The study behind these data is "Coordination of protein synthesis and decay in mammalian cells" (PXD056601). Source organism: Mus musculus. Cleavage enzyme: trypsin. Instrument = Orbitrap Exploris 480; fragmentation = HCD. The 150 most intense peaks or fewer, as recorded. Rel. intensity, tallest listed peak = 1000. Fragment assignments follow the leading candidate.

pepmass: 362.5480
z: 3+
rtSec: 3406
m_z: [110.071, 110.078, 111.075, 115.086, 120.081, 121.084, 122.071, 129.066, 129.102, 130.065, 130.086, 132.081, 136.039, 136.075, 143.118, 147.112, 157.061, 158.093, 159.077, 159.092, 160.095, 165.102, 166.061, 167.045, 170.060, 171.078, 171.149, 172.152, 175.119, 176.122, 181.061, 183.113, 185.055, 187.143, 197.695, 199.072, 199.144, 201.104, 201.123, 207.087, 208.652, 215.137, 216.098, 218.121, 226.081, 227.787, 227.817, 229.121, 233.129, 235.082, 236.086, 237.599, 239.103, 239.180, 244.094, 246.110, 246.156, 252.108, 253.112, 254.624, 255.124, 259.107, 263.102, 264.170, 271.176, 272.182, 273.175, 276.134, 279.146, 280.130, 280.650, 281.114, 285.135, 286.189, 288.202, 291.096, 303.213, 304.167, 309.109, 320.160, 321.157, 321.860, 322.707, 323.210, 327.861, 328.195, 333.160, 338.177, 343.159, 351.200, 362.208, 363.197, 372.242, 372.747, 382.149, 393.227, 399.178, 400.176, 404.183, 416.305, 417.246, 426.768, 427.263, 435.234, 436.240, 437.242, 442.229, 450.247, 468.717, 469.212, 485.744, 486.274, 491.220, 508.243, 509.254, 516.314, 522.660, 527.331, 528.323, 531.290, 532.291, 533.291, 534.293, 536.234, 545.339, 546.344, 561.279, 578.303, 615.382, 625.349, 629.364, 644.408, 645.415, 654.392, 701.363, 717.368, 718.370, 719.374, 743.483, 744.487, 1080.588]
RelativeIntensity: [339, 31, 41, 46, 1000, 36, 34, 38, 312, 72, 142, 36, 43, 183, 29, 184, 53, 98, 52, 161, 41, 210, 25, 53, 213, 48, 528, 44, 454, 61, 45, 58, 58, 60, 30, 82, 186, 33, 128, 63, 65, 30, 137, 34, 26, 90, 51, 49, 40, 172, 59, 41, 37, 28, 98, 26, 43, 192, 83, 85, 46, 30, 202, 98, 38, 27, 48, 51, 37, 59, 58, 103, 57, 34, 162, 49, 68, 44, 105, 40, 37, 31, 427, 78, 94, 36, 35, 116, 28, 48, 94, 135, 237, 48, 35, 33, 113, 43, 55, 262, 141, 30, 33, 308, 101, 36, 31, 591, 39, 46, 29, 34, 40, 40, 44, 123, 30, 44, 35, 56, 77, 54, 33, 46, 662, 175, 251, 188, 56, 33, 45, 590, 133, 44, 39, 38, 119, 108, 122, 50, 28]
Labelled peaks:
mz,ion
129.102,y1-H2O
130.086,y1-NH3
147.112,y1
208.652,y3++
216.098,a2
226.081,b2-H2O
244.094,b2
264.170,y4-H2O++
273.175,y4++
286.189,y2-NH3
303.213,y2
322.707,y5++
323.210,y5++ M+1
343.159,b3
372.242,y6++
372.747,y6++ M+1
442.229,b4
527.331,y4-H2O
545.339,y4
546.344,y4 M+1
644.408,y5
645.415,y5 M+1
743.483,y6
744.487,y6 M+1
Shortlist:
  NEVVVELRK | secure, 99%
Modifications: none | Precursor error: -1.7 ppm | Explained intensity: 26% | Cleavages seen: 7 of 8 | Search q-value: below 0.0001 | Organism: Mus musculus | Measured neutral mass: 1084.622 Da | Residues whose order the peaks leave open: N1-E2